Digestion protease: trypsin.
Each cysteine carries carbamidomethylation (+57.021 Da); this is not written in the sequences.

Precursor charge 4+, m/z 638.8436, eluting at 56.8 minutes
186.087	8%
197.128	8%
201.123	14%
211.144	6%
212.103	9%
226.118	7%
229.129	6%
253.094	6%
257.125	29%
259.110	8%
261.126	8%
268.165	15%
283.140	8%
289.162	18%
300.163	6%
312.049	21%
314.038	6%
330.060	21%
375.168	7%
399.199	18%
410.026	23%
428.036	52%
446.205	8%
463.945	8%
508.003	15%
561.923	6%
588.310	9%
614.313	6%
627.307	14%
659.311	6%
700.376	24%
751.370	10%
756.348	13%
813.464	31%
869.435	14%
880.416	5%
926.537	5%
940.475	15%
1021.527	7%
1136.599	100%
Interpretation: AANKFPAIIYGGAAAPVAIELDHDK 90%
Molecular formula: C117H182N30O34
Mass error: +0.7 ppm
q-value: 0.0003
Residues whose order the peaks leave open: A1-N3, K4-A7, Y10-A15, P16-V17, L21-D22, H23-K25
Peak annotations: y10 = 1136.60, b8 = 813.46, b3 = 257.13, b7 = 700.38, y3 = 399.20, y8 = 940.48, int(APV) = 268.17, y7 = 869.44, y5 = 627.31, y6 = 756.35, int(AN) = 186.09, int(PV) = 197.13, y9-18 = 1021.53, a3 = 229.13, int(DH) = 253.09, b9 = 926.54